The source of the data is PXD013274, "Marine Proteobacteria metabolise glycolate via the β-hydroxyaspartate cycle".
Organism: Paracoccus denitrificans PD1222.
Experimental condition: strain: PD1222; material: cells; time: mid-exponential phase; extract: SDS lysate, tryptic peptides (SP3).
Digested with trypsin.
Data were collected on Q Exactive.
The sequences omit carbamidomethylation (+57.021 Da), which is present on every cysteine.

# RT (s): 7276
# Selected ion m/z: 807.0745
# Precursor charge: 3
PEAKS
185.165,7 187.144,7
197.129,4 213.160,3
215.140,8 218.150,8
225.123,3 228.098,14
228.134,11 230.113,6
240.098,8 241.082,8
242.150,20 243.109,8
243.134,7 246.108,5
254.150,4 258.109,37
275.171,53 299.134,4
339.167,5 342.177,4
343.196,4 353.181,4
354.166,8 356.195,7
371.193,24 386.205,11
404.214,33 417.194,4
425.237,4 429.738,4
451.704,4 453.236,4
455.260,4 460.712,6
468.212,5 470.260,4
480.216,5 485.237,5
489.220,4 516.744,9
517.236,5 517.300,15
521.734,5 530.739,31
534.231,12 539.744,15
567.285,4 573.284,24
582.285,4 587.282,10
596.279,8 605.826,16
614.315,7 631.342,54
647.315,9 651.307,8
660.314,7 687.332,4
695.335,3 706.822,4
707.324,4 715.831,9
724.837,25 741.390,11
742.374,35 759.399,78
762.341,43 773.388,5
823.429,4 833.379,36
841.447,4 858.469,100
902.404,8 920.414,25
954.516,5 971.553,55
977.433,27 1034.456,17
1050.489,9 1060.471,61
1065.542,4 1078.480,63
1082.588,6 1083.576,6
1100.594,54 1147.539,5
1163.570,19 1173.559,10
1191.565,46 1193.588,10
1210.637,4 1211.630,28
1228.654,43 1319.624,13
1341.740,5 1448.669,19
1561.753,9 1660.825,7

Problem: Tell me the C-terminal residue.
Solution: K, lysine.

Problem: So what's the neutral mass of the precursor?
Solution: 2418.202 Da; that is (m/z − 1.00728) times 3.

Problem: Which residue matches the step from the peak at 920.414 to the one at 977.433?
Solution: The gap is 57.019, which matches glycine (G), residue mass 57.021.

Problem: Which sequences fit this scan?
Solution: FRDDLDASGTIQELVQNLEGAK - 0.99

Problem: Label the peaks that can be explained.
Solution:
185.165	int LV-CO
187.144	int TI-CO
197.129	int TI-H2O
213.160	int LV
215.140	int TI
218.150	y2
225.123	int EL-H2O
228.098	int SGT-H2O
228.134	int VQ
230.113	int QE-CO
240.098	int QE-H2O
242.150	int IQ
243.109	int QN
243.134	int EL
246.108	int SGT
258.109	int QE
275.171	y3
342.177	int VQN
343.196	int TIQ
353.181	int IQE-H2O
356.195	int QNL
371.193	int IQE
386.205	y4-H2O
404.214	y4
417.194	b7++
429.738	y8++
451.704	b8-H2O++
455.260	int LVQN
460.712	b8++
470.260	int QELV
480.216	b9-H2O++
485.237	int QNLE
489.220	b9++
517.300	y5
530.739	b10-H2O++
534.231	b4
539.744	b10++
587.282	b11-H2O++
605.826	y11-H2O++
614.315	y6-NH3
631.342	y6
647.315	b5
651.307	b12-H2O++
660.314	b12++
715.831	b13-H2O++
724.837	b13++
741.390	y7-H2O
742.374	y7-NH3
759.399	y7
762.341	b6
833.379	b7
841.447	y8-NH3
858.469	y8
902.404	b8-H2O
920.414	b8
971.553	y9
977.433	b9
1050.489	a10
1060.471	b10-H2O
1078.480	b10
1082.588	y10-H2O
1083.576	y10-NH3
1100.594	y10
1163.570	a11
1173.559	b11-H2O
1191.565	b11
1210.637	y11-H2O
1211.630	y11-NH3
1228.654	y11
1319.624	b12
1341.740	y12
1448.669	b13
1561.753	b14
1660.825	b15

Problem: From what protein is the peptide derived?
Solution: Substrate-binding region of ABC-type glycine betaine transport system (Pden_2285, A1B4D2), residues 91 to 112.

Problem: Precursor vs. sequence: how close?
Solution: We calculate m/z 807.0748, so the error is -0.4 ppm.

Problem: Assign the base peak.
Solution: m/z: 858.469 | Ion: y8 | Description: the last 8 residues (VQNLEGAK), charge 1+

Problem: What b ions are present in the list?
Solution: b4, b5, b6, b7, b8, b9, b10, b11, b12, b13, b14 and b15.